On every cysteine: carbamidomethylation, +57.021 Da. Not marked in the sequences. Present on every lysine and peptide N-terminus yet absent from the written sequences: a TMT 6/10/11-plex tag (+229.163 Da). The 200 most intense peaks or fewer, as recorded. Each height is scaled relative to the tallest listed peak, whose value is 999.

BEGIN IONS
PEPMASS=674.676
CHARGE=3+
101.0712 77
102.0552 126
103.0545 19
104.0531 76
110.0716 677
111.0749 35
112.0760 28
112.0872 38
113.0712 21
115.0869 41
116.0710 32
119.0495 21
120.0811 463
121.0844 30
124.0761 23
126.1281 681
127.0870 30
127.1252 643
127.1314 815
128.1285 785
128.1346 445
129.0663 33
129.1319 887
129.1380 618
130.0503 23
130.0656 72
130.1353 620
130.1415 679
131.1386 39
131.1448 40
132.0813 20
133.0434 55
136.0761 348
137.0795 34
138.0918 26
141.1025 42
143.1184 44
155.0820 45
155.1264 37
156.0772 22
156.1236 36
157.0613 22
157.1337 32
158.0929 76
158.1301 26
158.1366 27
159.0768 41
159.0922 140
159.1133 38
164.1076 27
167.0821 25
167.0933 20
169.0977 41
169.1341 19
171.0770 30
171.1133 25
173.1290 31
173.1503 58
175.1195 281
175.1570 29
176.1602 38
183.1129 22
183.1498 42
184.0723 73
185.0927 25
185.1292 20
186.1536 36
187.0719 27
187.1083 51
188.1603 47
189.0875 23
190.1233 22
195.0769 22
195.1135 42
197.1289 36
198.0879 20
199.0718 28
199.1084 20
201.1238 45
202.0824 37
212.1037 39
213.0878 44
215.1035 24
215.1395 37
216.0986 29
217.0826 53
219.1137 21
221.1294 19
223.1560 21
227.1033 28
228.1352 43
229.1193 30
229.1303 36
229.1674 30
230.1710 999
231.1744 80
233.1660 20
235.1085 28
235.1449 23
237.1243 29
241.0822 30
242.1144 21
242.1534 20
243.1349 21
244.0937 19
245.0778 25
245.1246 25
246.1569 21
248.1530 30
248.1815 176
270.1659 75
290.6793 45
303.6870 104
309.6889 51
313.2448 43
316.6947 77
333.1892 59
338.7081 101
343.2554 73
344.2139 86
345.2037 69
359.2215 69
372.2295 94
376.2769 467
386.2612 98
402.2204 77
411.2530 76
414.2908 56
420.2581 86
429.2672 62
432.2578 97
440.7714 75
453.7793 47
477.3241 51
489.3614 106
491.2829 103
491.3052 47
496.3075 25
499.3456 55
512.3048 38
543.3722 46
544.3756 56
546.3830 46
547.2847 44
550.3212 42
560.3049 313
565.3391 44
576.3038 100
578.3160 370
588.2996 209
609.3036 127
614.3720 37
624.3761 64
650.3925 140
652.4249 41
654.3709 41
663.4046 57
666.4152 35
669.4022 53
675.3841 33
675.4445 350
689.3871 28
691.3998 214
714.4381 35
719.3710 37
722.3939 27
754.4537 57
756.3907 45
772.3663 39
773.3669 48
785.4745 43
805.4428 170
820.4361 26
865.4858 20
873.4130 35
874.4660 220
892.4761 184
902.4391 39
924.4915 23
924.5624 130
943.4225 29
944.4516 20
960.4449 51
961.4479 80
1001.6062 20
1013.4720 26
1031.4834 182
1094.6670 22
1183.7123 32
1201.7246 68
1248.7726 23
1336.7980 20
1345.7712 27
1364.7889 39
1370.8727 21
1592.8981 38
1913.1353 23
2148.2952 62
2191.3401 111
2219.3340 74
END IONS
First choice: NFSINSVASTYSEFAR [99%]
PTMs: only the fixed ones
Formula: C87[13C]4H137N22[15N]O29
Bonds covered: 13 of 15
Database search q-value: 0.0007
Protein: Isoform 2 of Protein regulator of cytokinesis 1 (PRC1, O43663-2)
Residues: 539-554
Measured neutral mass: 2021.006 Da
Assigned peaks: y(1) at 175.1195, y(2) at 246.1569, y(5) at 609.3036, y(6) at 772.3663, y(7) at 873.4130, y(8) at 960.4449, y(9) at 1031.4834, b(1) at 344.2139, b(2) at 491.2829, b(3) at 578.3160, b(4) at 691.3998, b(5) at 805.4428, b(6) at 892.4761, y(1)-NH3 at 158.0929, y(2)-NH3 at 229.1303, y(8)-NH3 at 943.4225, y(9)-H2O at 1013.4720, b(3)-H2O at 560.3049, b(6)-H2O at 874.4660, a(3) at 550.3212, a(4) at 663.4046, imm. E at 102.0552, imm. R-NH3 at 112.0872, imm. F at 120.0811, imm. Y at 136.0761, whole tag at 230.1710, tag reporter at 126.1281, tag reporter at 127.1252, tag reporter at 127.1314, tag reporter at 128.1285, tag reporter at 128.1346, tag reporter at 129.1319, tag reporter at 129.1380, tag reporter at 130.1353, tag reporter at 130.1415, tag reporter at 131.1386, tag reporter at 131.1448, imm. F 13C at 121.0844, imm. Y 13C at 137.0795, whole tag 13C at 231.1744

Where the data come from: The origin of the sample is Homo sapiens. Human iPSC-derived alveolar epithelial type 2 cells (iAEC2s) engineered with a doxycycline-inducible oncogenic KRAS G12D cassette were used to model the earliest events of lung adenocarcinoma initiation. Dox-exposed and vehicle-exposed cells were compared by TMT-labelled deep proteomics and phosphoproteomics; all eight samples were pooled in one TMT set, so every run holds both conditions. The sample: strain: iPSC line with NKX2-1 GFP and SFTPC tdTomato reporters; material: iPSC-derived alveolar epithelial type 2 cells; genotype: doxycycline-inducible KRAS G12D in AAVS1; extract: whole proteome; tmt mix: doxycycline vs vehicle. Cleaved with trypsin. Instrument | Q Exactive HF-X. The peak lists were processed by MaxQuant, which moves fragments of known charge to their 1+ m/z.